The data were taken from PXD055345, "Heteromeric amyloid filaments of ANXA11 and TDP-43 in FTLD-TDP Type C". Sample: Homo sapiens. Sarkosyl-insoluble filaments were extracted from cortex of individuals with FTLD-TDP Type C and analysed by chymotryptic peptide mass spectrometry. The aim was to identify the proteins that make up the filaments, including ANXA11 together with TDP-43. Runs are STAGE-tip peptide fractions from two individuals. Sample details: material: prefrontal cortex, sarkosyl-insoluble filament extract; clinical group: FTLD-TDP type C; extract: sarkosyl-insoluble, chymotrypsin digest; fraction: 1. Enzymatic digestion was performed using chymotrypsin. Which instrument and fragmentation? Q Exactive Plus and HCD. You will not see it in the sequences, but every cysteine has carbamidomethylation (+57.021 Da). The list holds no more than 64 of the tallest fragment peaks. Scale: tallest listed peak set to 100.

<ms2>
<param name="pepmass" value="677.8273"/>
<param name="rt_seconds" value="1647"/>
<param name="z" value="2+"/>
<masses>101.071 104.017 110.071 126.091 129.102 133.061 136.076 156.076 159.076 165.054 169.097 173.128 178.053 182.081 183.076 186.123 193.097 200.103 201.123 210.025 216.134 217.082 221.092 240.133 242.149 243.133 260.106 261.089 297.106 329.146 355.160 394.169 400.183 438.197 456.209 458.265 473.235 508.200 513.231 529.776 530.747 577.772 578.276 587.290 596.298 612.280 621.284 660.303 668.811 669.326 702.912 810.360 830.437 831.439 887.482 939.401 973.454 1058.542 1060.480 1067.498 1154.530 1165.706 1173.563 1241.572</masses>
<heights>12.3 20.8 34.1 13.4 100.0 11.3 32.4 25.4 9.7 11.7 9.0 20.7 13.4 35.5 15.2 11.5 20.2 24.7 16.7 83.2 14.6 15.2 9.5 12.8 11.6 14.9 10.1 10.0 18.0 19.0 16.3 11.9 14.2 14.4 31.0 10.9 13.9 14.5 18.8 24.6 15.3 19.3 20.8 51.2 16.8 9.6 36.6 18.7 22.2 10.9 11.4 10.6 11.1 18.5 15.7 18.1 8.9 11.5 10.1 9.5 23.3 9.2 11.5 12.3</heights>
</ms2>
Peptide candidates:
1. LSSKEREIDDY (confidence 0.99)
PTMs: none | Chemical formula: C57H91N15O23 | Theoretical neutral mass: 1353.6412 Da | Error: -0.9 ppm | Matched intensity: 32% | Species: Homo sapiens | Measured neutral mass: 1353.640 Da | Residues whose order the peaks leave open: R6-E7, I8-D9
Annotated peaks: 136.076: Imm-Y, 173.128: a2, 182.081: y1, 201.123: b2, 297.106: y2, 529.776: b9(2+), 577.772: y9(2+), 578.276: y9(2+) 13C, 587.290: b10(2+), 612.280: y10-H2O(2+), 621.284: y10(2+), 810.360: y6, 830.437: b7, 939.401: y7, 1058.542: b9, 1067.498: y8, 1154.530: y9, 1173.563: b10, 1241.572: y10